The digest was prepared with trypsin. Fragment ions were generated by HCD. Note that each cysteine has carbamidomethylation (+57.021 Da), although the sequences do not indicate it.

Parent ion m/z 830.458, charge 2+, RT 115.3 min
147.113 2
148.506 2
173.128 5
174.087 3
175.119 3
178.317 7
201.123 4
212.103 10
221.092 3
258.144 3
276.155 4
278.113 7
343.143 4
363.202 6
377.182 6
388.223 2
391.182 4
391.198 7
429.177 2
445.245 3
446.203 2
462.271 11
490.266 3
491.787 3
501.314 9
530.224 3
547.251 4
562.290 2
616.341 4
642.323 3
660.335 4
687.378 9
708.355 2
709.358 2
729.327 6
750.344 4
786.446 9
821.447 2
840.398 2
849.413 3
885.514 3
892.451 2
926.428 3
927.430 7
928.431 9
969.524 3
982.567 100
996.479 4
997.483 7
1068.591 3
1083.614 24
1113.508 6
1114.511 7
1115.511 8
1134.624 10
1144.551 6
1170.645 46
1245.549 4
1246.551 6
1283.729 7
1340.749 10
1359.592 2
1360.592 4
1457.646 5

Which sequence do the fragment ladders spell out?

Precursor m/z 830.458, charge 2+, neutral mass 1658.901 Da.

y fragments, read from the C-terminus, starting with one water and one proton (19.018):
y1 175.119: +156.101 = R
y? 501.314: +326.195 = an open gap
y? 616.341: +115.027 = D
y? 687.378: +71.037 = A
y? 786.446: +99.068 = V
y? 885.514: +99.068 = V
y? 982.567: +97.053 = P
y? 1083.614: +101.047 = T
y? 1170.645: +87.031 = S
y? 1283.729: +113.084 = L/I
y? 1340.749: +57.020 = G
Between the last y ion and the whole peptide (MH+): 319.16 = tentatively R + Y, order unknown

Series: b; read from: N-terminus; start: a proton (1.007):
b? 377.182: +376.175 = an open gap
b? 490.266: +113.084 = L/I

Result: {319.16}GLSTPVVAD{326.195}R, incomplete where a mass is shown. Read L as L or I.

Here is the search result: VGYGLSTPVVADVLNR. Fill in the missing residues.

The gap of 319.16 is VGY, calculated 319.153.
The gap of 326.195 is VLN, calculated 326.195.
Calculated mass 1658.899 Da; observed 1658.901 Da.

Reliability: 99%
What each peak is: 173.13 (internal LS-CO); 175.12 (y1); 201.12 (internal LS); 221.09 (internal GY); 258.14 (internal GLS); 278.11 (internal GYG); 377.18 (b4); 391.20 (internal GYGL); 462.27 (a5); 490.27 (b5); 491.79 (y9²⁺); 501.31 (y4); 616.34 (y5); 660.34 (b7-H2O); 687.38 (y6); 786.45 (y7); 821.45 (parent-H2O²⁺); 885.51 (y8); 982.57 (y9); 1083.61 (y10); 1170.65 (y11); 1283.73 (y12); 1340.75 (y13)